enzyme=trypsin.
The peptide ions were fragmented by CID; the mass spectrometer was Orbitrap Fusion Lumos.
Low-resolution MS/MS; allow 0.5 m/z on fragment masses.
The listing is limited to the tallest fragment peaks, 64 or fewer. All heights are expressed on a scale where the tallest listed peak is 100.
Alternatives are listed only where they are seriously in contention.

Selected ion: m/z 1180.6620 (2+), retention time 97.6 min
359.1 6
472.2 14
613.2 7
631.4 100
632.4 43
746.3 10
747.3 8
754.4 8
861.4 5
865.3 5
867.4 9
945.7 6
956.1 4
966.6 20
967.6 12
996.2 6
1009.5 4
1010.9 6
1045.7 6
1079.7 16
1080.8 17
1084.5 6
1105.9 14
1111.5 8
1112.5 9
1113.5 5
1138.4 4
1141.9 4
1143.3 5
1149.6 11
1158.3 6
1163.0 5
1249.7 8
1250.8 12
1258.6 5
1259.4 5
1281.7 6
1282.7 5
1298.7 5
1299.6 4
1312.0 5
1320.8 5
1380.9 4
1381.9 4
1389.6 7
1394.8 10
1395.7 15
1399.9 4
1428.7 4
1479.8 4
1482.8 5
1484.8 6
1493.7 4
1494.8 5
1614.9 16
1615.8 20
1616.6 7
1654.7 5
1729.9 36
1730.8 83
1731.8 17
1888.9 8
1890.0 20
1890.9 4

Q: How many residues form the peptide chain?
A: Its length is 19 residues.

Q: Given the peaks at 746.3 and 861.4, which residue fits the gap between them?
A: It works out to 115.1, which fits aspartate (D) (residue mass 115.0).

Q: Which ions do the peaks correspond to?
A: 631.4: y4, 746.3: y5 +D, 861.4: y6 +D, 1111.5: y8 +SY, 1281.7: y10 +VA, 1394.8: y11 +L, 1493.7: y12 +V, 1888.9: y17, 359.1: b1 +(tmt)-E, 472.2: b2 +I, 754.4: b6, 867.4: b7 +L, 966.6: b8 +V, 1079.7: b9 +L, 1249.7: b11 +VA, 1614.9: b14 +SYD, 1729.9: b15 +D, 1482.8: b13-NH3, 632.4: y4 isotope, 967.6: b8 isotope, 1282.7: y10 isotope, 1615.8: b14 isotope

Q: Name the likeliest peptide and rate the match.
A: (tmt)-EIPGGALVLVASYDDPGTK(tmt) (99%)

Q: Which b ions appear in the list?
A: b1, b2, b6, b7, b8, b9, b11, b14 and b15.